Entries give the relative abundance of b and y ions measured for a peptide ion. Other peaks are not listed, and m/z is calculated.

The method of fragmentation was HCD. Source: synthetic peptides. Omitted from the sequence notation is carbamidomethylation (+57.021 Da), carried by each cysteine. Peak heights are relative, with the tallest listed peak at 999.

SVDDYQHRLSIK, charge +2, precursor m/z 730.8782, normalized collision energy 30
[147.113:999] y1
[637.828:998] y10²⁺
[601.283:954] b10²⁺
[522.801:918] y8²⁺
[580.315:823] y9²⁺
[657.826:517] b11²⁺
[1274.649:492] y10
[187.108:469] b2
[881.532:418] y7
[1314.644:382] b11
[616.414:363] y5
[260.197:340] y2
[557.767:339] b9²⁺
[347.229:315] y3
[417.162:179] b4
[687.362:164] y11²⁺
[501.225:151] b8²⁺
[1044.595:143] y8
[460.313:126] y4
[1114.528:126] b9
[1201.560:101] b10

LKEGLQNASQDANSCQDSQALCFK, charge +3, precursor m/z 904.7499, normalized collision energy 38
[454.212:999] y3
[294.181:551] y2
[567.296:491] y4
[638.333:425] y5
[853.424:362] y7
[147.113:315] y1
[968.451:246] y8
[766.392:138] y6
[669.393:122] b6
[242.186:121] b2
[1096.509:112] y9
[371.229:110] b3
[783.436:102] b7
[428.250:89] b4
[941.505:73] b9
[1343.572:71] y11
[1184.591:66] b11
[541.334:60] b5
[1069.564:50] b10
[1457.615:39] y12

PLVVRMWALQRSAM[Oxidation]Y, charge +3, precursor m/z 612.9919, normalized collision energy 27
[813.916:999] y13²⁺
[870.458:427] y14²⁺
[211.144:292] b2
[764.382:216] y12²⁺
[828.447:213] b14²⁺
[182.081:147] y1
[477.273:113] b8²⁺
[771.345:83] y6
[754.930:73] b13²⁺
[884.429:64] y7
[310.213:61] b3
[441.755:49] b7²⁺
[953.539:44] b8
[714.847:37] y11²⁺
[329.117:33] y2
[675.895:31] b11²⁺
[643.287:30] y5
[533.815:30] b9²⁺
[955.467:30] y8
[442.718:25] y7²⁺
[719.411:19] b12²⁺
[283.195:17] b5²⁺
[882.502:16] b7
[348.715:14] b6²⁺
[597.844:13] b10²⁺
[696.423:13] b6
[1066.623:8] b9
[571.277:8] y9²⁺
[409.281:7] b4
[565.382:6] b5
[478.237:6] y8²⁺
[386.176:5] y6²⁺
[487.186:5] y4
[400.154:4] y3

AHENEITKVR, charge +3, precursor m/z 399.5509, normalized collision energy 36
[503.330:999] y4
[175.119:562] y1
[209.103:522] b2
[402.282:428] y3
[274.187:337] y2
[581.231:248] b5
[452.189:205] b4
[338.146:183] b3
[616.414:164] y5
[745.457:65] y6
[252.169:42] y4²⁺
[859.500:15] y7

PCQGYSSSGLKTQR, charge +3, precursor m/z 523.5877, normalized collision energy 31
[736.352:999] y13²⁺
[656.336:806] y12²⁺
[592.307:786] y11²⁺
[258.091:754] b2
[532.320:405] y4
[404.225:388] y3
[482.265:271] y9²⁺
[702.426:190] y6
[386.149:190] b3
[963.522:181] y9
[789.458:161] y7
[395.233:153] y7²⁺
[563.796:150] y10²⁺
[175.119:149] y1
[606.234:143] b5
[876.490:135] y8
[351.716:132] y6²⁺
[438.749:124] y8²⁺
[1183.607:108] y11
[443.171:81] b4
[266.664:80] y4²⁺
[303.178:74] y2
[645.404:57] y5
[693.266:46] b6
[323.206:44] y5²⁺
[924.352:42] b9
[1126.585:25] y10
[1037.436:15] b10

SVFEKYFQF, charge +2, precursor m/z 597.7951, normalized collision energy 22
[166.086:999] y1
[1008.483:899] y7
[504.745:584] y7²⁺
[1029.504:460] b8
[187.108:395] b2
[732.372:252] y5